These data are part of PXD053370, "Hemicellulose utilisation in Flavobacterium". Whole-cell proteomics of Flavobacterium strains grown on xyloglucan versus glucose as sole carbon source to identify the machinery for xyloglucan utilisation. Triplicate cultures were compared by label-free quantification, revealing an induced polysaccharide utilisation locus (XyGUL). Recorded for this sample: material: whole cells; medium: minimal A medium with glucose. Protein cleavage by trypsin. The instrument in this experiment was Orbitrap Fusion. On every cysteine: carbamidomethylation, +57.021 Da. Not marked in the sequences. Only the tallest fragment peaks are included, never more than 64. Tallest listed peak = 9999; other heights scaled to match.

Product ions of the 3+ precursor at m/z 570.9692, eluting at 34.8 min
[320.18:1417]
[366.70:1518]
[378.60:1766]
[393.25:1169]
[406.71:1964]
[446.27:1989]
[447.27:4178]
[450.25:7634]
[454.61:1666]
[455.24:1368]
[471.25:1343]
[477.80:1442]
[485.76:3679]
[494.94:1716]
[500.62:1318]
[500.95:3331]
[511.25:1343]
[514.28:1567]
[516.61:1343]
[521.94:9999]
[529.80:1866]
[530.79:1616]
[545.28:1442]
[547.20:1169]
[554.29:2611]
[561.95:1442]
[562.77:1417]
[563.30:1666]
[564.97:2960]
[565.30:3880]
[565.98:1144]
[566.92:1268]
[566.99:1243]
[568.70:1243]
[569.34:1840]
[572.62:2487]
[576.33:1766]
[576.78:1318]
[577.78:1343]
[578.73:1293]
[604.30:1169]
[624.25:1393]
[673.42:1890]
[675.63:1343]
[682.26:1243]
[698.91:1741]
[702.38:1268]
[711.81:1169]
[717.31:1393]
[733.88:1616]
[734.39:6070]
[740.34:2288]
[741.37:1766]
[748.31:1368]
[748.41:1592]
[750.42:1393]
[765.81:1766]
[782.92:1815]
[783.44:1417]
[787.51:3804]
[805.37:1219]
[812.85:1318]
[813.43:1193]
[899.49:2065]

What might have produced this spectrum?
FPM(ox)VLHAPENIGLTR
Posterior probability: 99%

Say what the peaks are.
446.27 → y4
899.49 → y8
450.25 → y8^2
485.76 → y9^2
554.29 → y10^2
733.88 → y13^2
521.94 → y14^3
741.37 → b6
406.71 → b7^2
455.24 → b8^2
576.78 → b10^2
748.41 → b7-64
564.97 → prec-18^3
565.30 → prec-17^3
511.25 → PENIG internal